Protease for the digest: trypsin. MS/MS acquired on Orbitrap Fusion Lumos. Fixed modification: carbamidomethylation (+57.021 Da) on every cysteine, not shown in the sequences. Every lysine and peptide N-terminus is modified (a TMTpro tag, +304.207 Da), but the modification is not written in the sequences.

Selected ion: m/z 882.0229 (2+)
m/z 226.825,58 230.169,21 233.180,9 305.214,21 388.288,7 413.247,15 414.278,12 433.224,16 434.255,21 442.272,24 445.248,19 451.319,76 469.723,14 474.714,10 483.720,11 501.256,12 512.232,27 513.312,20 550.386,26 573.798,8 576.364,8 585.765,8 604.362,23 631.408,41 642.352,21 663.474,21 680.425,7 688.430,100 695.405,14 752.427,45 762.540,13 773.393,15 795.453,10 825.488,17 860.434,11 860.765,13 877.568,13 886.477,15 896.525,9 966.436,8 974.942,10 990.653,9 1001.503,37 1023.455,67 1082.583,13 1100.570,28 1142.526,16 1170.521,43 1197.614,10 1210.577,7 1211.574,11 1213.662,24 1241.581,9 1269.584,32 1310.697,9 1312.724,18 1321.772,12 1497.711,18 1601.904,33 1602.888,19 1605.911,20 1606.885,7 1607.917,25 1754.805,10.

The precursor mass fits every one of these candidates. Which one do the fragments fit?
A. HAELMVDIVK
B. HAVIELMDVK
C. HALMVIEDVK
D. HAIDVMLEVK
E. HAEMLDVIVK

The peptide is HAEMLDVIVK (E). In terms of matched b and y ions, the counts are 12 for A, 7 for B, 7 for C, 7 for D and 17 for E.

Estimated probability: 99%
Peak labels:
| m/z | ion |
|---|---|
| 305.214 | cleaved tag |
| 414.278 | a1 |
| 442.272 | b1 |
| 451.319 | y1 |
| 501.256 | b6++ |
| 513.312 | b2 |
| 550.386 | y2 |
| 642.352 | b3 |
| 663.474 | y3 |
| 762.540 | y4 |
| 773.393 | b4 |
| 877.568 | y5 |
| 886.477 | b5 |
| 990.653 | y6 |
| 1001.503 | b6 |
| 1100.570 | b7 |
| 1213.662 | b8 |
| 1312.724 | b9 |
| 1321.772 | y9 |